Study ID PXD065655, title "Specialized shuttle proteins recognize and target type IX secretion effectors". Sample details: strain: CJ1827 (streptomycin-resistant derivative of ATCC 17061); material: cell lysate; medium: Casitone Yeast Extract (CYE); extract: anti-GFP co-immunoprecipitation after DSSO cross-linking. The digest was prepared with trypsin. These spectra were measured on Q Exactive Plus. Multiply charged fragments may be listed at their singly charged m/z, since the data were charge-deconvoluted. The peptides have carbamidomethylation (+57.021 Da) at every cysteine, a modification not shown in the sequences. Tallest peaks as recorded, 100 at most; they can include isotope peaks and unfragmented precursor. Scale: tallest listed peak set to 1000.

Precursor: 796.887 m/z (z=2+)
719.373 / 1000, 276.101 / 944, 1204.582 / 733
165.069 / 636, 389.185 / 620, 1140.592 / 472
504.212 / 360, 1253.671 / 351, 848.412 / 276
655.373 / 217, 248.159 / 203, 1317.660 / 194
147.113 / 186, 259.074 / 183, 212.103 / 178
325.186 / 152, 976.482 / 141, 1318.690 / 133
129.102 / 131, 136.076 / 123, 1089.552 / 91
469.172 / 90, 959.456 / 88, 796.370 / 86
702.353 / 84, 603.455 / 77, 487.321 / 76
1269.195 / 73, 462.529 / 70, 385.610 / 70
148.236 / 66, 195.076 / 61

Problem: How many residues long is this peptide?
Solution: Peptide length = 13 residues.

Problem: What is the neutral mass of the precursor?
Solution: 1591.759 Da, i.e. (m/z − 1.00728) × 2.

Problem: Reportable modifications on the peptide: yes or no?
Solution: Yes, the following: oxidation on M1 and oxidation on M9.

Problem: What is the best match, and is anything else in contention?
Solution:
1. M(ox)QIDLQEPM(ox)NITK (0.99)

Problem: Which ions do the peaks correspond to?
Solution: [(129.102, "y1-H2O"), (147.113, "y1"), (212.103, "b2-CH4SO"), (248.159, "y2"), (259.074, "b2-NH3"), (276.101, "b2"), (325.186, "b3-CH4SO"), (389.185, "b3"), (504.212, "b4"), (655.373, "y6-CH4SO"), (702.353, "y6-NH3"), (719.373, "y6"), (848.412, "y7"), (959.456, "y8-NH3"), (976.482, "y8"), (1089.552, "y9"), (1140.592, "y10-CH4SO"), (1204.582, "y10"), (1253.671, "y11-CH4SO"), (1317.660, "y11")]

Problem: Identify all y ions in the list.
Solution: y1, y2, y6, y7, y8, y9, y10 and y11.

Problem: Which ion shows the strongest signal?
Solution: For m/z 719.373, the assignment is y6: the last 6 residues (PMNITK), charge 1+.